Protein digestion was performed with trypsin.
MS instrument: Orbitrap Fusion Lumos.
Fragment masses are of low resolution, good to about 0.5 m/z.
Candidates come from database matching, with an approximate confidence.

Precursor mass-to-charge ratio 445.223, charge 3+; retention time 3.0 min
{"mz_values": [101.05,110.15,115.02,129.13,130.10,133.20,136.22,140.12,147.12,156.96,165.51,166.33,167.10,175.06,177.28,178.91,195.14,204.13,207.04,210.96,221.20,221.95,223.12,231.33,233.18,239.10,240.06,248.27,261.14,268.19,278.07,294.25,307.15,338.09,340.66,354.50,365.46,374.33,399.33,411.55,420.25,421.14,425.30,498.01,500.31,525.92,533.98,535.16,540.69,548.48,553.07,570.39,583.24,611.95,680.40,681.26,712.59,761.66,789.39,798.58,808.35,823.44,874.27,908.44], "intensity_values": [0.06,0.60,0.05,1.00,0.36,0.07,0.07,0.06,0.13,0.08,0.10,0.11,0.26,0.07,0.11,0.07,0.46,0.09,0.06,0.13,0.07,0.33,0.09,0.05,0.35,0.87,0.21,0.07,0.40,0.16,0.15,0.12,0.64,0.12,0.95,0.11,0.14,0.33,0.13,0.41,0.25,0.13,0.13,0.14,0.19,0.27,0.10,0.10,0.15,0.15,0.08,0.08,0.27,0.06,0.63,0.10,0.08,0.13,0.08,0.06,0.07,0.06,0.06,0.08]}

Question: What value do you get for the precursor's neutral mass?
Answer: It is 1332.647 Da, since (m/z − 1.00728) × 3 gives that value.

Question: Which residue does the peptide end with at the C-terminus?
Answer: That is lysine (K).

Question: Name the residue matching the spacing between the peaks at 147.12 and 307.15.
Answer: The match is cysteine (C) with carbamidomethylation: gap 160.03, residue mass 160.03.

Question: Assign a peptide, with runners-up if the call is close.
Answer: THTGEKPYIC(cam)K
Probability: 99%
Runners-up: n/a

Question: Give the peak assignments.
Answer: 129.13 -> y1-18 | 340.66 -> y5^2 | 239.10 -> b2 | 307.15 -> y2 | 680.40 -> y5 | 110.15 -> imm. H | 411.55 -> y10^3 | 583.24 -> y4 | 420.25 -> y3 | 548.48 -> y9^2 | 498.01 -> y8^2 | 210.96 -> y3^2 or a2 | 147.12 -> y1 | 681.26 -> y5+i | 136.22 -> imm. Y | 808.35 -> y6 | 221.20 -> b2-18

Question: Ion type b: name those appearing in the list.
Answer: b2.

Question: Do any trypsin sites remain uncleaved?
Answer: It has none.